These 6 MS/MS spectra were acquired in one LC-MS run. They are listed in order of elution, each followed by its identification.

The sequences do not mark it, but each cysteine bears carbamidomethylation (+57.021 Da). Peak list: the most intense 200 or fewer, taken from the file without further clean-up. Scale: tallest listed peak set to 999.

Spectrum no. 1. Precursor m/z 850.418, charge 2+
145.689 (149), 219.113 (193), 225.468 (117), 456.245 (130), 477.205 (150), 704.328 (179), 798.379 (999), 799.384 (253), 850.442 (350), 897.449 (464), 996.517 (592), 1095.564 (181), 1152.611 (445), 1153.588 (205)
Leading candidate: AFEEAGVVVPSSHNEK (prob. 0.90)
Protein match: Probable beta-galactosidase C (lacC, Q2UMD5); Order taken from the database: A1-F2, G6-V7, P10-K16
Fragment assignments: 219.113: b2, 477.205: b4, 704.328: b7, 798.379: y7, 799.384: y7 M+1, 897.449: y8, 996.517: y9, 1152.611: y11

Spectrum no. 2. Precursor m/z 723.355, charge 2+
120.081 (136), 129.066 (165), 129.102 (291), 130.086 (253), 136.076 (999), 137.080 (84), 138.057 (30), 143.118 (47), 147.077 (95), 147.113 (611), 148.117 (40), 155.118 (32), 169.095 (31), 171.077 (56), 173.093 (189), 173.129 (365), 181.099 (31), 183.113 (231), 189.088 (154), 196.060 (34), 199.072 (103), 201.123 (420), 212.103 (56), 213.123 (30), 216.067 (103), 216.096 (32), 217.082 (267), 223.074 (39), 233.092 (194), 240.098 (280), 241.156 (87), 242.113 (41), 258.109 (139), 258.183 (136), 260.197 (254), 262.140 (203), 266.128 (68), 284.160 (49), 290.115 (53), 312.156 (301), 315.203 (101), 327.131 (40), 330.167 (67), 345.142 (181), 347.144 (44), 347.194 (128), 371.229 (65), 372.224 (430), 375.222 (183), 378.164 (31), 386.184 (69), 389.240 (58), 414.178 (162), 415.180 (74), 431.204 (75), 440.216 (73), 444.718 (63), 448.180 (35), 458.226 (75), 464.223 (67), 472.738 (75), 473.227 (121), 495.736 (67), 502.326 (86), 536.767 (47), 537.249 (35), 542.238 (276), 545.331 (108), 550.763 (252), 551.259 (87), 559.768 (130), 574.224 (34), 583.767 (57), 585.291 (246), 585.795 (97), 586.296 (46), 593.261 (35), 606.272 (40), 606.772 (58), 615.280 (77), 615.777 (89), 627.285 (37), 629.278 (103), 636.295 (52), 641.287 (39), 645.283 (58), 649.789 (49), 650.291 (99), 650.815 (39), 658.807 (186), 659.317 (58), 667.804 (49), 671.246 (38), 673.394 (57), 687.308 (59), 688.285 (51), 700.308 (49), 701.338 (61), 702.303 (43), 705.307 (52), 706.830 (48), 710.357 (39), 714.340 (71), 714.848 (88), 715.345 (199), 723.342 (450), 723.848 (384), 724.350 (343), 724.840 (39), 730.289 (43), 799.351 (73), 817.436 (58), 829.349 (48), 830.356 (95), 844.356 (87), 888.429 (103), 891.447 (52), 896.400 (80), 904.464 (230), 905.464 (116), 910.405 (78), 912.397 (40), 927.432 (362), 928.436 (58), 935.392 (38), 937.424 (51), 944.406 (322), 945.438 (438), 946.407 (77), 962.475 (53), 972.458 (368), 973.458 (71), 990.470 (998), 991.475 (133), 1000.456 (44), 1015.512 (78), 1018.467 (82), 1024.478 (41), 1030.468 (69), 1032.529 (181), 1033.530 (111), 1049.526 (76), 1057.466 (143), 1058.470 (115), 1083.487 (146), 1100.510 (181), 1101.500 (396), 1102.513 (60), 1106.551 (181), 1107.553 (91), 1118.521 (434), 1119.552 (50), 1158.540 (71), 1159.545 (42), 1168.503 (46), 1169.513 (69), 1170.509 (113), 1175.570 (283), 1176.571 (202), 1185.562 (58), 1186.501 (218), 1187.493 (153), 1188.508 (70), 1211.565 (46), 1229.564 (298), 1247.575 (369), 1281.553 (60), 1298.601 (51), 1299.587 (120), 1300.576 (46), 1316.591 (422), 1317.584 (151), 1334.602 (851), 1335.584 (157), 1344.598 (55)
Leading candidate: [Acetyl]-SFHQSAEDIEIK (prob. 0.90)
Protein match: DNA, SC026 (AO090026000175, Q2UFK2); Order taken from the database: S1-F2
Fragment assignments: 120.081: F immonium, 129.102: y1-18, 130.086: y1-17, 147.113: y1, 148.117: y1 M+1, 260.197: y2, 371.229: y3-18, 386.184: a3, 389.240: y3, 414.178: b3, 415.180: b3 M+1, 502.326: y4, 542.238: b4, 585.291: y10^2+, 585.795: y10^2+ M+1, 586.296: y10^2+ M+2, 629.278: b5, 641.287: b11-18^2+, 650.291: b11^2+, 700.308: b6, 714.340: precursor-18^2+, 714.848: precursor-17^2+, 817.436: y7, 829.349: b7, 904.464: y8, 905.464: y8 M+1, 1015.512: y9-17, 1032.529: y9, 1033.530: y9 M+1, 1057.466: b9, 1058.470: b9 M+1, 1168.503: b10-18, 1186.501: b10, 1299.587: b11

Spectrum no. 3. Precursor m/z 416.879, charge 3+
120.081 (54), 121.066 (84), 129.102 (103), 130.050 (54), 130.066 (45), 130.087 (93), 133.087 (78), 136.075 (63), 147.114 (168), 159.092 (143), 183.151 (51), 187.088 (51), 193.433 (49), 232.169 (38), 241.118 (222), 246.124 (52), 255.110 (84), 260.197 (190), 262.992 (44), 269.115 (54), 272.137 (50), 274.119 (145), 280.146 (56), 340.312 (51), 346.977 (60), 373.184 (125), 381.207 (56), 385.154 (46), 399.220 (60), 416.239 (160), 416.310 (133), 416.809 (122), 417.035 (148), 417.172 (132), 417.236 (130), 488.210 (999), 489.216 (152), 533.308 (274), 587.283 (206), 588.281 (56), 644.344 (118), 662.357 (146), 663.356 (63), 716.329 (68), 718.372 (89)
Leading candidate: DRTDVESWLK (prob. 0.99)
Protein match: Aminopeptidase (AO090023000645, Q2UGZ9); Order taken from the database: D1-R2, S7-W8
Fragment assignments: 129.102: y1-18, 130.087: y1-17, 147.114: y1, 159.092: W immonium, 246.124: int(SW-28), 255.110: b2-17, 260.197: y2, 272.137: b2, 274.119: int(SW), 373.184: b3, 381.207: y6^2+, 488.210: b4, 489.216: b4 M+1, 533.308: y4, 587.283: b5, 644.344: y5-18, 662.357: y5, 663.356: y5 M+1, 716.329: b6

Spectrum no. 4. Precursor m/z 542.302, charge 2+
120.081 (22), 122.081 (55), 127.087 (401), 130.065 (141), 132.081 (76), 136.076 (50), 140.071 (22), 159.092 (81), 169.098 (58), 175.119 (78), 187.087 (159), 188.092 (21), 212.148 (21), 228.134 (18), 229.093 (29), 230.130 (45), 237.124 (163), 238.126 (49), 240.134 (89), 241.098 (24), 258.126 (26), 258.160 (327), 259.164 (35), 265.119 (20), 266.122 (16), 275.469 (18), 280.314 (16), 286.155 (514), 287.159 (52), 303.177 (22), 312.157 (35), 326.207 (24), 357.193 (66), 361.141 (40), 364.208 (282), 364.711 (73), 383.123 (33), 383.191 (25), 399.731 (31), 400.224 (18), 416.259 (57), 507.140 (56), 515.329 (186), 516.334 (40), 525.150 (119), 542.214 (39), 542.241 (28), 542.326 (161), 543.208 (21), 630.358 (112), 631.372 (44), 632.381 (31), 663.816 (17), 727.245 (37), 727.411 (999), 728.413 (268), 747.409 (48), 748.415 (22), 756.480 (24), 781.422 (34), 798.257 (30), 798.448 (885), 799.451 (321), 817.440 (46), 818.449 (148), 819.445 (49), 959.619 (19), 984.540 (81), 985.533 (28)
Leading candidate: VWAPDVIQR (prob. 0.99)
Protein match: DNA, SC005 (AO090005000064, Q2UTD2); Order taken from the database: none
Fragment assignments: 159.092: W immonium, 169.098: int(AP), 175.119: y1, 230.130: int(WA-28), 258.126: int(WA), 258.160: a2, 259.164: a2 M+1, 286.155: b2, 287.159: b2 M+1, 303.177: y2, 312.157: int(PDV), 357.193: b3, 364.208: y6^2+, 364.711: y6^2+ M+1, 383.191: int(APDV), 399.731: y7^2+, 416.259: y3, 515.329: y4, 516.334: y4 M+1, 630.358: y5, 727.411: y6, 728.413: y6 M+1, 781.422: b7, 798.448: y7, 799.451: y7 M+1, 984.540: y8

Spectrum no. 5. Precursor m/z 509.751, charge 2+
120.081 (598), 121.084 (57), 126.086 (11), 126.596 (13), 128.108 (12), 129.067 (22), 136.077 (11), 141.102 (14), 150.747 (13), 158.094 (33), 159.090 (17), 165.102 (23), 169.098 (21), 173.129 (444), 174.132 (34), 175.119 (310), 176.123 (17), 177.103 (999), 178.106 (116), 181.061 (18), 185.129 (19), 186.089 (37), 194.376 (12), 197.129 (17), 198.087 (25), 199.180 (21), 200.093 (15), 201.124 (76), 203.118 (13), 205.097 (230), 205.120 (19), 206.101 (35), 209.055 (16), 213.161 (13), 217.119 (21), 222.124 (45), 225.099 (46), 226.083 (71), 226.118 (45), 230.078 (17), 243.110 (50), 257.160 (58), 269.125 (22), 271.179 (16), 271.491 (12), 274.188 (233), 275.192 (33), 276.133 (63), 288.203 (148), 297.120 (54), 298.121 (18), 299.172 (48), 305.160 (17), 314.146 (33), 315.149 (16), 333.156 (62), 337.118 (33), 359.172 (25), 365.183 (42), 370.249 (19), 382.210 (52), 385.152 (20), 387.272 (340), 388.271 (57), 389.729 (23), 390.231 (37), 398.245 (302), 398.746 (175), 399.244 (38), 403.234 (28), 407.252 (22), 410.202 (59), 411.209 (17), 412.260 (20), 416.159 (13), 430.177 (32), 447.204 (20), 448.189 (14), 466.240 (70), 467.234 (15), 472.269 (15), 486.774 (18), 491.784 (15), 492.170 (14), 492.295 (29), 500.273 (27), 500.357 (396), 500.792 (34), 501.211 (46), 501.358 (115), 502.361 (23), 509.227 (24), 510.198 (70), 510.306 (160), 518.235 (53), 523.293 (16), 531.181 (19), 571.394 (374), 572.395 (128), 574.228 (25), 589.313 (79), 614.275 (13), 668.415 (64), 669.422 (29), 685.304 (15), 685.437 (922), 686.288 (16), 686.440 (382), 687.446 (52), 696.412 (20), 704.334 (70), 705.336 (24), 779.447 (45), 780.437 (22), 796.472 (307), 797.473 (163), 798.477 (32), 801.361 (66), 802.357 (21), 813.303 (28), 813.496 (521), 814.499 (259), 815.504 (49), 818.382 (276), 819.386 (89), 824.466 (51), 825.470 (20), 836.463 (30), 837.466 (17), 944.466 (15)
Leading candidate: SLNDWDLR (prob. 0.99)
Protein match: DNA, SC005 (AO090005000254, Q2USX2); Order taken from the database: none
Fragment assignments: 158.094: y1-17, 159.090: W immonium, 173.129: a2, 174.132: a2 M+1, 175.119: y1, 176.123: y1 M+1, 201.124: b2, 271.179: y2-17, 288.203: y2, 403.234: y3, 466.240: y7^2+, 589.313: y4, 704.334: y5, 705.336: y5 M+1, 801.361: y6-17, 818.382: y6, 819.386: y6 M+1

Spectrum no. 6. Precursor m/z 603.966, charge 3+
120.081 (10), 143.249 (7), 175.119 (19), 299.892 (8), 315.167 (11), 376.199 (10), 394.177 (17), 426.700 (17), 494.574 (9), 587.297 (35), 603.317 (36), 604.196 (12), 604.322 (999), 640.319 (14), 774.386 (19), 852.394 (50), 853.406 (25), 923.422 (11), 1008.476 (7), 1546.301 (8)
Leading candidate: NSLVM[Oxidation]VNIAPDFVSCK (prob. 0.90)
Protein match: Dipeptidase (AO090023000428, Q2UHJ0); Order taken from the database: N1-L3, V4-N7, P10-D11, F12-V13, S14-K16
Fragment assignments: 120.081: F immonium, 315.167: b3, 394.177: y3, 426.700: y7^2+, 640.319: y5, 774.386: b7, 852.394: y7, 923.422: y8

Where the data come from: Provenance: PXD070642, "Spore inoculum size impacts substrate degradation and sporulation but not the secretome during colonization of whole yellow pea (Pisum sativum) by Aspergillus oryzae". Species listed for the study: Lathyrus oleraceus and Aspergillus oryzae RIB40. Sample details: material: aqueous extract of colonized pea; time: 7 days; medium: whole yellow pea (solid-state fermentation). Proteolysis was carried out with trypsin. Instrument | Orbitrap Exploris 480.